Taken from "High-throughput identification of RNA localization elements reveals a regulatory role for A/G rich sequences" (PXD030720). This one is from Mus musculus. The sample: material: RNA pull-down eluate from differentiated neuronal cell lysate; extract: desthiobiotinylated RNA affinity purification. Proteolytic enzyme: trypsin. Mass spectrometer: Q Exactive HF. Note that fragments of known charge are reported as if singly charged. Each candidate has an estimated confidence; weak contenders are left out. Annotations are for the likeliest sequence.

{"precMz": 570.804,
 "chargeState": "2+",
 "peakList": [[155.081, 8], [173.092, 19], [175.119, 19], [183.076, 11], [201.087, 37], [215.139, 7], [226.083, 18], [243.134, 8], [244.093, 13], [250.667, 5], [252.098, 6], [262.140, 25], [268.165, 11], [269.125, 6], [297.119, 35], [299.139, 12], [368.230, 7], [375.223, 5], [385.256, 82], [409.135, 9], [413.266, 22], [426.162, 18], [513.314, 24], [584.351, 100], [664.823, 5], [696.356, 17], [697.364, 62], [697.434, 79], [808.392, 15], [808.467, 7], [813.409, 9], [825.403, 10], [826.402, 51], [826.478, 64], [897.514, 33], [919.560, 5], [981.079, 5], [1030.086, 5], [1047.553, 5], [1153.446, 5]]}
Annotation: 173.092 internal AE-CO, 175.119 y1, 183.076 internal AE-H2O, 201.087 internal AE, 215.139 internal EL-CO, 226.083 b2-H2O, 243.134 internal EL, 244.093 b2, 297.119 b3-H2O, 368.230 y3-NH3, 385.256 y3, 426.162 b4-H2O, 513.314 y4, 584.351 y5, 697.434 y6, 808.467 y7-H2O, 826.478 y7, 897.514 y8
Possible sequences:
* ENAELAQPLR - confident, 99%
Formula: C48H81N15O17
Calculated monoisotopic mass: 1139.5935 Da
Cleavages seen: 7 of 9
Protein's organism: Mus musculus
Measured neutral mass: 1139.593 Da